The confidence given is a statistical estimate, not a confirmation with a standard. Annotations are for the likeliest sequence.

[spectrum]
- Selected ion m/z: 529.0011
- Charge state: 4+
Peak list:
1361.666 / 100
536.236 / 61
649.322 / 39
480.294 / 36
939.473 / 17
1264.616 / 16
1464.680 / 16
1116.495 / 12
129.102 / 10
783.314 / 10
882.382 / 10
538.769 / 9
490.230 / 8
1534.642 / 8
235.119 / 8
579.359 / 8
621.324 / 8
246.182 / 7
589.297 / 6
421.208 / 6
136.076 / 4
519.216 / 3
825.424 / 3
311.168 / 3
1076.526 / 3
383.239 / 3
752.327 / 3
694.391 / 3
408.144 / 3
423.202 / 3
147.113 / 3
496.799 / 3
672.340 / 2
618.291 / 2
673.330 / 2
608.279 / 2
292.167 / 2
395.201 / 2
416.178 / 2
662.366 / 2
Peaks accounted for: 1361.67 = y12, 536.24 = b4, 649.32 = b5, 480.29 = y4, 939.47 = y8, 1264.62 = y11, 1464.68 = y13, 129.10 = y1-H2O, 538.77 = y9++, 1534.64 = b13, 235.12 = PH internal, 579.36 = y5, 621.32 = a5, 246.18 = y2, 589.30 = y10++, 421.21 = b3, 136.08 = Y immonium, 519.22 = b4-NH3, 825.42 = y7, 1076.53 = y9, 383.24 = y3, 752.33 = b6, 694.39 = y6, 408.14 = YED internal, 423.20 = PSTH internal, 147.11 = y1, 672.34 = y12-H2O++, 292.17 = b2
Proposed peptide: KYEDICPSTHNMDVPHVK, 99%
Modifications: none | Precursor error: -0.7 ppm | Intensity explained: 87% | Cleavages seen: 16 of 17 | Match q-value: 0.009 | Measured neutral mass: 2111.975 Da | Residues the ladder does not order: K1-Y2

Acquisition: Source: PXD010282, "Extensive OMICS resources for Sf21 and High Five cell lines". Species listed for the study: Spodoptera frugiperda and Trichoplusia ni. The sample: strain: High Five; material: cells; extract: tryptic peptides, high pH reversed-phase prefractionated; method: MaxQuant Andromeda peak list, HCD FTMS. Protease for the digest: trypsin. Peaks come from MaxQuant's processed lists, in which most multiply charged fragments are given as 1+.